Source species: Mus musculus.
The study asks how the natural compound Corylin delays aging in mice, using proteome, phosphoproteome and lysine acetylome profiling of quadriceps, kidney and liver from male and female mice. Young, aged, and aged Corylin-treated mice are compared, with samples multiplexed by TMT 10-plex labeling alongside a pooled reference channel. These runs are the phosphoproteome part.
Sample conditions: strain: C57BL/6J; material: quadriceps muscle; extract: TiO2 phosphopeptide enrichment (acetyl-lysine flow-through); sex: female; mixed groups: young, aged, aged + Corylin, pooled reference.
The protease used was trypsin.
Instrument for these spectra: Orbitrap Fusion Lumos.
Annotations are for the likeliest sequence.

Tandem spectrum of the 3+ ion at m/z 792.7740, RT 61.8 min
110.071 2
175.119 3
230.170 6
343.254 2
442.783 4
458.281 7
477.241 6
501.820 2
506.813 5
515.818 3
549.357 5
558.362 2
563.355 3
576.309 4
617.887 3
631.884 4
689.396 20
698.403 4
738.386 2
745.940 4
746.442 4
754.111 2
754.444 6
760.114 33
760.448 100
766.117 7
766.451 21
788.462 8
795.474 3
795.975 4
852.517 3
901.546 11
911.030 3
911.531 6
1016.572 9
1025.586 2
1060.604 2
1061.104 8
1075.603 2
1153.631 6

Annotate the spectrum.
| m/z | ion |
|---|---|
| 175.119 | y1+ |
| 477.241 | y5+ |
| 576.309 | y6+ |
| 689.396 | y7+ |
| 788.462 | y8+ |
| 901.546 | y9+ |
| 1016.572 | y10+ |
| 1153.631 | y11+ |
| 343.254 | b1+ |
| 458.281 | b2+ |
| 738.386 | b8++ |
| 911.030 | y15-H3PO4++ |
| 442.783 | b4-H3PO4++ |
| 506.813 | b5-H3PO4++ |
| 563.355 | b6-H3PO4++ |
| 631.884 | b7-H3PO4++ |
| 745.940 | b9-H3PO4++ |
| 795.474 | b10-H3PO4++ |
| 760.114 | parent-H3PO4+++ |
| 110.071 | immonium H |
| 230.170 | whole tag |
| 746.442 | b9-H3PO4++ M+1 |
| 795.975 | b10-H3PO4++ M+1 |

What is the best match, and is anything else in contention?
(+229.16)-LDK(+229.16)S(+79.97)QIHDIVLVGGSTR
Probability correct: 0.99

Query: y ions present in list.
y1, y5, y6, y7, y8, y9, y10 and y11.

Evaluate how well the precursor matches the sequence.
+0.9 ppm, based on a calculated m/z of 792.7733.

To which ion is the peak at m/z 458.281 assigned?
At m/z 458.281 the ion is b2+, which denotes the first 2 residues (LD), charge 1+.